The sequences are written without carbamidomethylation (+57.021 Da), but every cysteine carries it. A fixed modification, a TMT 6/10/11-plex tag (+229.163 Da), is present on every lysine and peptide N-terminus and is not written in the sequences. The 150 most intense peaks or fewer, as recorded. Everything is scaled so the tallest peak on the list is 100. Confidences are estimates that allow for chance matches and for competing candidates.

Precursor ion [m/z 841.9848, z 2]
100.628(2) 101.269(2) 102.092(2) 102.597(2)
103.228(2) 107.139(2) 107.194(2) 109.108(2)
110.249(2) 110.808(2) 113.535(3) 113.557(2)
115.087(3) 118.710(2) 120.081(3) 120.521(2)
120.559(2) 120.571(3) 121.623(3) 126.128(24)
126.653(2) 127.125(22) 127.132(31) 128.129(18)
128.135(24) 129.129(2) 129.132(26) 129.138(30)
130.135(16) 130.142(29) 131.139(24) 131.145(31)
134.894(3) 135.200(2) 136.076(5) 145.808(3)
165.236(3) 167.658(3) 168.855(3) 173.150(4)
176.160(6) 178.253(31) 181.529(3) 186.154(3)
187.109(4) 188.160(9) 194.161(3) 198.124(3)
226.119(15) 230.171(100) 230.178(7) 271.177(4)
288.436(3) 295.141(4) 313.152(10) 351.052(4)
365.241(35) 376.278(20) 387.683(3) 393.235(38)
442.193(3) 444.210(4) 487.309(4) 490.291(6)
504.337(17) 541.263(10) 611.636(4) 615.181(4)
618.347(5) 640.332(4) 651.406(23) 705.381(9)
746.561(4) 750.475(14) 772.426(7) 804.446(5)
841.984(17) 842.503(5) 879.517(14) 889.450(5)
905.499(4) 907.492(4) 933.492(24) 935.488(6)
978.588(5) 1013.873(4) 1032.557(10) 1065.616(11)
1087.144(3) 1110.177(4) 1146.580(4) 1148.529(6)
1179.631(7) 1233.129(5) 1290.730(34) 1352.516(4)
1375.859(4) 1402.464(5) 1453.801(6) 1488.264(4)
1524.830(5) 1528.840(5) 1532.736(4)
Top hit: YPQSVEVFQK
Probability correct: 99%
Mods: only the fixed ones; Molecular formula: C73[13C]8H125N15[15N]2O21; Share of listed intensity explained: 75%; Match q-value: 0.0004; Protein: DUF1858 domain-containing protein (Dhaf_1071, B8FZQ7); Protein positions: 15-24; Taxon: Desulfitobacterium hafniense; Precursor neutral mass: 1681.955 Da; Stretches of unproven order: none
Identified fragments:
  376.28 y(1)
  504.34 y(2)
  651.41 y(3)
  750.48 y(4)
  879.52 y(5)
  978.59 y(6)
  1065.62 y(7)
  1290.73 y(9)
  393.24 b(1)
  490.29 b(2)
  618.35 b(3)
  705.38 b(4)
  804.45 b(5)
  933.49 b(6)
  1032.56 b(7)
  1179.63 b(8)
  487.31 y(2)-17
  365.24 a(1)
  905.50 a(6)
  841.98 prec^2
  187.11 internal SV
  198.12 internal PQ-28
  226.12 internal PQ
  295.14 internal PQS-18
  313.15 internal PQS
  444.21 internal QSVE
  541.26 internal PQSVE
  640.33 internal PQSVEV
  120.08 immonium F
  136.08 immonium Y
  230.17 cleaved tag
  126.13 tag reporter
  127.13 tag reporter
  127.13 tag reporter
  128.13 tag reporter
  128.14 tag reporter
  129.13 tag reporter
  129.13 tag reporter
  129.14 tag reporter
  130.14 tag reporter
  130.14 tag reporter
  131.14 tag reporter
  131.15 tag reporter

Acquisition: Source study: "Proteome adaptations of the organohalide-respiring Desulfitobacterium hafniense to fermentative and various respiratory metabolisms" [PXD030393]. The sample comes from Desulfitobacterium hafniense DCB-2. The sample: strain: DCB-2; material: cells; extract: OFF-Gel peptide fraction; fraction: 06. The enzyme used for digestion was trypsin. How were the spectra acquired? On Orbitrap Fusion Lumos, using HCD.